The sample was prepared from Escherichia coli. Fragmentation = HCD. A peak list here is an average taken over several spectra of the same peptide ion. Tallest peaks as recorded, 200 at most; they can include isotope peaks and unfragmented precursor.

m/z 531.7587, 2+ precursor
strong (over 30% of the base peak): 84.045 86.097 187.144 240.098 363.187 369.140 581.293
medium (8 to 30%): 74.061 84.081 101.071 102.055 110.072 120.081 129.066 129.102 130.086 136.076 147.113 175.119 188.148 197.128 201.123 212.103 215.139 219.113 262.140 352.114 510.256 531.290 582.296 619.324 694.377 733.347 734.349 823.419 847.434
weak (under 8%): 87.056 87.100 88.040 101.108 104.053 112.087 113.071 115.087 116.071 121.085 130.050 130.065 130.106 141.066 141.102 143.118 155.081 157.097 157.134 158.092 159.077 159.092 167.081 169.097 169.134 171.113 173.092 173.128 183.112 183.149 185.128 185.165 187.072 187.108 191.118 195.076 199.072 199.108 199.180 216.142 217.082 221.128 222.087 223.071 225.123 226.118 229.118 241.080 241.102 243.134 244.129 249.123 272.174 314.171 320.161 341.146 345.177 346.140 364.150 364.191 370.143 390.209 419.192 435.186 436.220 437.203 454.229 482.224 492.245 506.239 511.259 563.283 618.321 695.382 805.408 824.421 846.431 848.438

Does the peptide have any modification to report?
Yes, cyclisation to pyroglutamate on Q1.

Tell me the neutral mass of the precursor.
1061.503 Da, which is the difference m/z − 1.00728 multiplied by 2.

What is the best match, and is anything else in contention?
Q(pyro)QEIAFTDK, probability 0.99

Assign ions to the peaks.
147.113  y1
262.140  y2
363.187  y3
510.256  y4
581.293  y5
694.377  y6
823.419  y7
240.098  b2
369.140  b3
482.224  b4
129.102  y1-H2O
130.086  y1-NH3
244.129  y2-H2O
345.177  y3-H2O
492.245  y4-H2O
563.283  y5-H2O
805.408  y7-H2O
222.087  b2-H2O
223.071  b2-NH3
352.114  b3-NH3
84.045  a1
212.103  a2
341.146  a3
454.229  a4
157.134  int IA-CO
185.128  int IA
191.118  int AF-CO
199.072  int TD-H2O
215.139  int EI-CO
217.082  int TD
219.113  int AF
221.128  int FT-CO
225.123  int EI-H2O
243.134  int EI
249.123  int FT
314.171  int EIA
320.161  int AFT
346.140  int FTD-H2O
364.150  int FTD
435.186  int AFTD
74.061  imm(T)
84.081  imm(K-NH3)
86.097  imm(L/I)
88.040  imm(D)
101.071  imm(Q)
101.108  imm(K)
102.055  imm(E)
120.081  imm(F)
87.100  imm(L/I) 13C
121.085  imm(F) 13C
216.142  int EI-CO 13C
241.102  b2 13C
364.191  y3 13C
370.143  b3 13C
511.259  y4 13C
582.296  y5 13C
695.382  y6 13C
824.421  y7 13C

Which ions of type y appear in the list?
y1, y2, y3, y4, y5, y6 and y7.

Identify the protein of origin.
Histidine-binding periplasmic protein (hisJ, P0AEU0), residues 100 to 108.

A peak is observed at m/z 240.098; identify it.
It is b2 at m/z 240.098: the first 2 residues (QQ), charge 1+.